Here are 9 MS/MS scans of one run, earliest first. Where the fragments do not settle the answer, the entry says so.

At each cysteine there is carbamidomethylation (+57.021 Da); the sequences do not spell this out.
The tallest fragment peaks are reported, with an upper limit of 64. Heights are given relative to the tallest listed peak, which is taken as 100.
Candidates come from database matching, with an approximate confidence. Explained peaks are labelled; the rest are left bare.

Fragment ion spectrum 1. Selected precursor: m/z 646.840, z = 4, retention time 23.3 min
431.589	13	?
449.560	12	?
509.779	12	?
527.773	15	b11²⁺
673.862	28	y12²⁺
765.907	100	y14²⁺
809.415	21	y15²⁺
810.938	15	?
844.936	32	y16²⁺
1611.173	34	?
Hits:
* ARPKEDGAAASPSPSSRPASVVQYR - uncertain, 60%
* another sequence or form - uncertain, 40%

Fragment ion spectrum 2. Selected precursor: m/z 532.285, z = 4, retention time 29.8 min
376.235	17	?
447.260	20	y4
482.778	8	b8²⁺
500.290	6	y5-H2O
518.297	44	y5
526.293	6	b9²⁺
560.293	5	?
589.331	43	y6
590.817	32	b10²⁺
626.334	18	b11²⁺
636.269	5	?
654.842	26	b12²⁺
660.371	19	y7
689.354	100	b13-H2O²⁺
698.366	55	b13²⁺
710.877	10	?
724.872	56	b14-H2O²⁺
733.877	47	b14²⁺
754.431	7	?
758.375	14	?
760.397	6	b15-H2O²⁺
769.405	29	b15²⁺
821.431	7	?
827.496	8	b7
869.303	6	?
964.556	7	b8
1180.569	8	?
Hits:
* LK(me)SLEELHSEAGSAAAAATQK - outside chance, 35%
* LKSLEE(me)LHSEAGSAAAAATQK - outside chance, 25%
* LKSLE(me)ELHSEAGSAAAAATQK - outside chance, 25%
* another sequence or form - outside chance, 15%

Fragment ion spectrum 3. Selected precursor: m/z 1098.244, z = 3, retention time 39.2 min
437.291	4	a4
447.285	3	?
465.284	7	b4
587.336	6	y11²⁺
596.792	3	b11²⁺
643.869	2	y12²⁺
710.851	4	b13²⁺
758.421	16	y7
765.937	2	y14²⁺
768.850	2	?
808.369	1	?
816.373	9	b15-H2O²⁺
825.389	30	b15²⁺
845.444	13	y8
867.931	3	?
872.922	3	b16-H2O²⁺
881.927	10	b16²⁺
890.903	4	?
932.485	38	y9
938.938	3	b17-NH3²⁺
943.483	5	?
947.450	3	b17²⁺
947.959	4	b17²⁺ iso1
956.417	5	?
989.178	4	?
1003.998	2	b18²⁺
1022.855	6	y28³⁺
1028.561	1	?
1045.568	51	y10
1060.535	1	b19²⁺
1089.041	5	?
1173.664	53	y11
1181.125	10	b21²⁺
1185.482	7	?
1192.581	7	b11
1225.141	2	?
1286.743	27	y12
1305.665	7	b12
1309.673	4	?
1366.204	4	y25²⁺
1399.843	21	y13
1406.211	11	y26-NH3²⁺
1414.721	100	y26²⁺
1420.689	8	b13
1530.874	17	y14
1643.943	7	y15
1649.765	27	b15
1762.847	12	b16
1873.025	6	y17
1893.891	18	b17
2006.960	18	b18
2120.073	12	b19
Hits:
* IITHPN(-nh3)FNGNTLDNDIMLIKLSSPATLNSR - outside chance, 15%
* IITHPNFNGN(-nh3)TLDNDIMLIKLSSPATLNSR - outside chance, 15%
* IITHPNFN(-nh3)GNTLDNDIMLIKLSSPATLNSR - outside chance, 15%
* another sequence or form - uncertain, 55%

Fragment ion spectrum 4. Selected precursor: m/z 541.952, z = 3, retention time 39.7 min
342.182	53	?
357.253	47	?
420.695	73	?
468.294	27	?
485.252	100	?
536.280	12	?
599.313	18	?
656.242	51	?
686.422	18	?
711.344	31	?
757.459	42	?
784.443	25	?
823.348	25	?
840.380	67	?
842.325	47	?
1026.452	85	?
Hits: unidentified

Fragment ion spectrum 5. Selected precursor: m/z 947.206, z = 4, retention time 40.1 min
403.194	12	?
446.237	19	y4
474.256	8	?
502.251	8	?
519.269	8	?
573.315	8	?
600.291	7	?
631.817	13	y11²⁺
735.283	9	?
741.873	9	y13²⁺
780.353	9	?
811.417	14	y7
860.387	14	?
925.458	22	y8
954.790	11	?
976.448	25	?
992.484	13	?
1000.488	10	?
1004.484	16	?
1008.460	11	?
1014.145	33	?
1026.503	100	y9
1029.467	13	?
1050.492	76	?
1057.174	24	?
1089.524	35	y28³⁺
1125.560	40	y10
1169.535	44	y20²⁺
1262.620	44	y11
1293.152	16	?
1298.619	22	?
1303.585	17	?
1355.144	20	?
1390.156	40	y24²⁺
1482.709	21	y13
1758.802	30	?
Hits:
* LGYNAVQIM(ox)AIQEHSYYASFGYHVTNFFAPSSR picked at isotope +1 - probable, 85%
* another sequence or form - outside chance, 15%
Backbone bonds with an ion: 10 of 32; Order not shown by the fragments: L1-A5, V6-M9, A10-E13, H14-F20, G21-Y22, F27-A29, P30-R33

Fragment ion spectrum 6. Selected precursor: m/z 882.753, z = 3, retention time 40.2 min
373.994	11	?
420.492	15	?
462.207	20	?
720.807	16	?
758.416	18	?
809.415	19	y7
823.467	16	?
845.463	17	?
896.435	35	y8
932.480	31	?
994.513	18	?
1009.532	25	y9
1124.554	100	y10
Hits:
* NYTKPDYYFETVDLSFSLGEEK picked at isotope +1 - uncertain, 60%
* another sequence or form - uncertain, 40%

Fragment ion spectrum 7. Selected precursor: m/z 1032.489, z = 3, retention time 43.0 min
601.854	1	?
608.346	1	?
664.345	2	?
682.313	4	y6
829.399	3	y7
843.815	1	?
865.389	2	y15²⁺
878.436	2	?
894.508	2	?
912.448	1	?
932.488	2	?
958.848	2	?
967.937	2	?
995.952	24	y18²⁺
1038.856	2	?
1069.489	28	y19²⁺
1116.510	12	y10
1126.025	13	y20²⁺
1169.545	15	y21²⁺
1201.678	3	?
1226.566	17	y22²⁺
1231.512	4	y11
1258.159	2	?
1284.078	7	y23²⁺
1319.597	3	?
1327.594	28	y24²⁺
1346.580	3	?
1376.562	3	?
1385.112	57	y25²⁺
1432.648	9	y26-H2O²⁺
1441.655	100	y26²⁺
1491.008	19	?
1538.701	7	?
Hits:
* IVLDSDNSLFGGFNRLDDSAEFFTSDGR picked at isotope +1 - secure, 99%
Backbone bonds with an ion: 14 of 27; Order not shown by the fragments: I1-V2, G11-F13, N14-D17, S19-E21, F23-R28

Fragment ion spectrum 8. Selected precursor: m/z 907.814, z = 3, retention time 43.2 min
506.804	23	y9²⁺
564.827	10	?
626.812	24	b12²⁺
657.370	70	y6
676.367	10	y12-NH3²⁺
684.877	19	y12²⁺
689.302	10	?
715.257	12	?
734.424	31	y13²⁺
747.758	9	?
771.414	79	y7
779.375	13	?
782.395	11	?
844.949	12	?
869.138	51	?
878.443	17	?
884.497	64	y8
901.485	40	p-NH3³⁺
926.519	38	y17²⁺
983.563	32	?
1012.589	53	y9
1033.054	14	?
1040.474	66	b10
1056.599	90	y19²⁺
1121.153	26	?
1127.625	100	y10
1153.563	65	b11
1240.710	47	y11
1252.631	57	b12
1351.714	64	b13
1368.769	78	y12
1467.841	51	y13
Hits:
* DGSGYKFLGDIVVQLDKLNPQVASR picked at isotope +2 - probable, 90%
Backbone bonds with an ion: 12 of 24; Order not shown by the fragments: D1-K6, F7-L8, G9-D10, P20-R25

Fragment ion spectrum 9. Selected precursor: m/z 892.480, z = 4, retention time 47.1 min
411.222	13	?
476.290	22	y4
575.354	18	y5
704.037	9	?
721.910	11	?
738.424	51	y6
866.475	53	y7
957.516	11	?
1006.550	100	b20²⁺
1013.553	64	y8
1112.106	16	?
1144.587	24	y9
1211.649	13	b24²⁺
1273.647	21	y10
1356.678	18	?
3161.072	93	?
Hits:
* GQINSFGDKPGGLKVVDSLVPLAEMFQYVSTLR picked at isotope +1 - probable, 90%
Backbone bonds with an ion: 8 of 32; Order not shown by the fragments: G1-V20, P21-A23, S30-R33

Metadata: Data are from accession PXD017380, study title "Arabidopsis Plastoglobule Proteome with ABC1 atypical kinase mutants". Sample origin: Arabidopsis thaliana. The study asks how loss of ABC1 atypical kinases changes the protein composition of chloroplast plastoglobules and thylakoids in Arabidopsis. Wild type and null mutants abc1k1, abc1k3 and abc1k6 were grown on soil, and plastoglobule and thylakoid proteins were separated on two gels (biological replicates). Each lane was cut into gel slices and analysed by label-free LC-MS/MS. Protein cleavage by trypsin. Analysis was carried out on Q Exactive.